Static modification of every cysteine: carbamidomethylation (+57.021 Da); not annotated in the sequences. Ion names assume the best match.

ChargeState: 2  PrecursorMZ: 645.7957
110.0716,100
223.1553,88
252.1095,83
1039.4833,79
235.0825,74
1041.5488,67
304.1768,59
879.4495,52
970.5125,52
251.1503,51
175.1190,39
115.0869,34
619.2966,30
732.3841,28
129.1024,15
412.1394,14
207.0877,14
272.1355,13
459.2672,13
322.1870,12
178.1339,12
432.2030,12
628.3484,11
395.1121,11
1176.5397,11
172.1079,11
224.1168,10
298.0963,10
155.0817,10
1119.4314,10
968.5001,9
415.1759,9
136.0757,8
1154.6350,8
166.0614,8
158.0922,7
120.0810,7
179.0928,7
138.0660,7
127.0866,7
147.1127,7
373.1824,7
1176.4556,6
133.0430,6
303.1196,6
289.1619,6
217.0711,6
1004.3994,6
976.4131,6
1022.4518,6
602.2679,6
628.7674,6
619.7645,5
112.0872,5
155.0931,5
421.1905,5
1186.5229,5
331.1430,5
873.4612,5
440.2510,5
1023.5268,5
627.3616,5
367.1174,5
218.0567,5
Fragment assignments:
110.07,imm H
112.09,imm R-NH3
120.08,imm F
133.04,imm C(cam)
158.09,y1-NH3
175.12,y1
224.12,a2
235.08,b2-NH3
252.11,b2
272.14,y2-NH3
289.16,y2
298.10,internal HC
331.14,internal ICG
395.11,b3-NH3
412.14,b3
421.19,internal CFI
459.27,y4
602.27,y5-NH3
619.30,y5
732.38,y6
879.45,y7
1022.45,y8-NH3
1039.48,y8
1176.54,y9
Putative peptide: NHCFICGLNR (confidence 0.99)
PTMs: only the fixed ones
Mass error: +0.9 ppm
Matched intensity: 50%
Bonds covered: 8 of 9
Observed mass: 1289.577 Da
Order not shown by the fragments: G7-L8

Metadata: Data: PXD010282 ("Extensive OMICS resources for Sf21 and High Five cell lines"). Organisms in this study: Spodoptera frugiperda and Trichoplusia ni. Sample conditions: strain: Sf21; material: cells; extract: tryptic peptides, high pH reversed-phase prefractionated; method: MaxQuant Andromeda peak list, HCD FTMS. Cleavage enzyme: trypsin. Fragment peaks have been charge-reduced to 1+ wherever their charge could be determined.